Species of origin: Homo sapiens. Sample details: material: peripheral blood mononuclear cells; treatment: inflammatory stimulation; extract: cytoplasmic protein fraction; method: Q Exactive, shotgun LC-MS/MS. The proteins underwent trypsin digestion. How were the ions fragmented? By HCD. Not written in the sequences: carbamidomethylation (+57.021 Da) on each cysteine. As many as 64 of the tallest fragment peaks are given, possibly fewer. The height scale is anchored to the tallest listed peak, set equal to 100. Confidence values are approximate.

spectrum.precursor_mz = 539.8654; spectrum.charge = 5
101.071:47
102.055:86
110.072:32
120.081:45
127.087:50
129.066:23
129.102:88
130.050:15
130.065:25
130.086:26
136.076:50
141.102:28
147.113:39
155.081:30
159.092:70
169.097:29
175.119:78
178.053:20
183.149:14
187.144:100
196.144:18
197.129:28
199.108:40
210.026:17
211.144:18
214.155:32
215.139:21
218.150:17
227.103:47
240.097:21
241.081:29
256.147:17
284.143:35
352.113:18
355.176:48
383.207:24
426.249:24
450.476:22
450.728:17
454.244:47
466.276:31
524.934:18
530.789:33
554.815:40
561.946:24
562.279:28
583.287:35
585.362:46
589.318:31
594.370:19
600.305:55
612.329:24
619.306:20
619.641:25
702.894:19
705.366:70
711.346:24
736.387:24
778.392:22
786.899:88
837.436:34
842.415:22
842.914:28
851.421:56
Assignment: APWVEQEGPEYWDRETQKYKR (98%)
Monoisotopic mass: 2694.2827 Da
Mass error: +2.9 ppm
Explained intensity: 57%
Bonds covered: 15 of 20
Protein: HLA class I histocompatibility antigen, C alpha chain (HLA-C, P10321)
Location: 73-93
Species: Homo sapiens
Precursor neutral mass: 2694.291 Da
Residues the ladder does not order: A1-P2, R14-Q17, Y19-K20
Ions assigned:
ion	m/z
immonium Q	101.071
immonium E	102.055
int. GP-CO	127.087
immonium Y	136.076
a2	141.102
int. GP	155.081
immonium W	159.092
b2	169.097
y1	175.119
int. PE-CO	199.108
int. PE	227.103
b3	355.176
int. PWV	383.207
a4	426.249
b4	454.244
y3	466.276
y11^3	524.934
y8^2	554.815
b5	583.287
y4	594.370
y13^3	600.305
y9^2	612.329
y14^3	619.306
y14^3 M+1	619.641
y10^2	705.366
b6	711.346
y11-NH3^2	778.392
y11^2	786.899
y12-H2O^2	842.415
y12-NH3^2	842.914
y12^2	851.421